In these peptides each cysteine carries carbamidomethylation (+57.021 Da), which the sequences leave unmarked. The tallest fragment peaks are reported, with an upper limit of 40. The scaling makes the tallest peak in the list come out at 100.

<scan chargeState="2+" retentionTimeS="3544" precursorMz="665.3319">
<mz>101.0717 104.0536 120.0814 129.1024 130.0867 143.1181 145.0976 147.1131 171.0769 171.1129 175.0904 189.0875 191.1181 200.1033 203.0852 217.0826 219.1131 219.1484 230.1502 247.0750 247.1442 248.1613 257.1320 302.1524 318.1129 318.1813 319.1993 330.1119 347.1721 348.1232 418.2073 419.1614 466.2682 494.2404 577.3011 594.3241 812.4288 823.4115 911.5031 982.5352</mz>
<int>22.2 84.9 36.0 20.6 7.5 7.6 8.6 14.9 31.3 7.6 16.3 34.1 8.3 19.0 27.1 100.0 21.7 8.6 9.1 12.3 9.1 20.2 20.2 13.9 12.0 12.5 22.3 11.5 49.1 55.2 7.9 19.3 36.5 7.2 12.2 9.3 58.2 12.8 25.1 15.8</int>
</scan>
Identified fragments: y1 = 147.1131, y2 = 248.1613, y3 = 319.1993, y4 = 466.2682, y5 = 594.3241, y7 = 812.4288, y8 = 911.5031, y9 = 982.5352, b2 = 217.0826, b3 = 348.1232, b4 = 419.1614, y1-H2O = 129.1024, y1-NH3 = 130.0867, y2-H2O = 230.1502, y5-NH3 = 577.3011, b3-H2O = 330.1119, a2 = 189.0875, internal AV-CO = 143.1181, internal AV = 171.1129, internal MA-CO = 175.0904, internal FA-CO = 191.1181, internal AQ = 200.1033, internal MA = 203.0852, internal FA = 219.1131, internal VF-CO = 219.1484, internal DM = 247.0750, internal VF = 247.1442, internal MAV = 302.1524, internal DMA = 318.1129, internal AVF = 318.1813, internal FAQ = 347.1721, internal AQFA = 418.2073, internal FAQF = 494.2404, Q immonium = 101.0717, M immonium = 104.0536, F immonium = 120.0814
Plausible peptides:
1. TDMAVFAQFATK	near certain, 99%
Calculated monoisotopic mass: 1328.6435 Da
Precursor error: +4.3 ppm
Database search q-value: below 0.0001
Protein match: Major surface protein (HMPREF9195_00983, A0AA87NTL4)
Location: 372-383
Precursor neutral mass: 1328.649 Da
Order not fixed by the main ion series: T1-D2, F6-A7

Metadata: Conditions of this sample: material: cell pellet. Digested with trypsin. Instrument of acquisition: Q Exactive.